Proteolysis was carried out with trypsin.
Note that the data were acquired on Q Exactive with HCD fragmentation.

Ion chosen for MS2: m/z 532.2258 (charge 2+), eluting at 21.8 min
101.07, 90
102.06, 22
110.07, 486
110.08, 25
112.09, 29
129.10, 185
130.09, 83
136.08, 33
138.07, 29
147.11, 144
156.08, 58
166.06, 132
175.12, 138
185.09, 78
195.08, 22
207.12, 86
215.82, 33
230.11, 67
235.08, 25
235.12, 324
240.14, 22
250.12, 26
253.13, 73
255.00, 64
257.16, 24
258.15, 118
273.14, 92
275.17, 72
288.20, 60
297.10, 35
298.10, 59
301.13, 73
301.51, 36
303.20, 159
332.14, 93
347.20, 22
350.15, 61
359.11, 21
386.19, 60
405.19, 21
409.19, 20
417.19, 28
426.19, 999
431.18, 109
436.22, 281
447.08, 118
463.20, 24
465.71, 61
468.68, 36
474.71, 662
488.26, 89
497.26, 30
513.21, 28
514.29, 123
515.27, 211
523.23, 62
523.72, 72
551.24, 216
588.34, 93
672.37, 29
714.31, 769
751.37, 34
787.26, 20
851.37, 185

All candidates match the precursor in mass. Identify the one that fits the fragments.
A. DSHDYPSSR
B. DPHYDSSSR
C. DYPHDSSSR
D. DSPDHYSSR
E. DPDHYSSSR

The answer is DPHYDSSSR, option B. Matched b and y fragment ions: 2 for A, 9 for B, 5 for C, 2 for D and 5 for E.

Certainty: 99%
Interpreted peaks:
H immonium	110.07
R-NH3 immonium	112.09
Y immonium	136.08
y_1	175.12
a_2	185.09
b_2-H2O	195.08
int(PH-CO)	207.12
int(PH)	235.12
int(HY-CO)	273.14
int(HY)	301.13
b_3-H2O	332.14
b_3	350.15
y_7-H2O++	417.19
y_7++	426.19
y_4	436.22
y_8-H2O++	465.71
y_8++	474.71
b_4	513.21
y_5	551.24
y_6	714.31
y_7	851.37